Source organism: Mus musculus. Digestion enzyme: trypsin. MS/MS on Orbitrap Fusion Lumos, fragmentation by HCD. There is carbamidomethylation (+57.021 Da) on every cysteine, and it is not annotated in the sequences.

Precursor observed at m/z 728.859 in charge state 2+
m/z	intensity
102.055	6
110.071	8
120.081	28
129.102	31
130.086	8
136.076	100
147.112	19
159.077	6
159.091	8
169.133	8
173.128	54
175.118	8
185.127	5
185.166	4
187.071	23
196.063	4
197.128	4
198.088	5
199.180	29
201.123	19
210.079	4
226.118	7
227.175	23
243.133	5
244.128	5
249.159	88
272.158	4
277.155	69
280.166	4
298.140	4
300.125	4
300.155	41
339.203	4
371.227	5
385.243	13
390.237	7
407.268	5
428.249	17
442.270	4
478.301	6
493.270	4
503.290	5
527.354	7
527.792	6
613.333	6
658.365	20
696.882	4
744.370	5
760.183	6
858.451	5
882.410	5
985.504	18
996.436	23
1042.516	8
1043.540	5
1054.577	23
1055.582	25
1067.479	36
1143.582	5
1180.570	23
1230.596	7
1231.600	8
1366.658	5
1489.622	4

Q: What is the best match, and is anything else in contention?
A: {"YLLADCNEAFIK": "99%"}

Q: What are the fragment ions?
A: 102.06 immonium E; 120.08 immonium F; 129.10 y1-H2O; 130.09 y1-NH3; 136.08 immonium Y; 147.11 y1; 159.08 internal-AD-CO; 185.13 internal-LA; 187.07 internal-AD; 199.18 internal-LL-CO; 227.18 internal-LL; 249.16 a2; 277.16 b2; 300.16 internal-LAD; 390.24 b3; 407.27 y3; 478.30 y4; 996.44 y8; 1067.48 y9; 1180.57 y10

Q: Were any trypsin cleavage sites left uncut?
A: No missed sites.

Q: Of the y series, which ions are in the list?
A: y1, y3, y4, y8, y9 and y10.

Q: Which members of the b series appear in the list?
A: b2 and b3.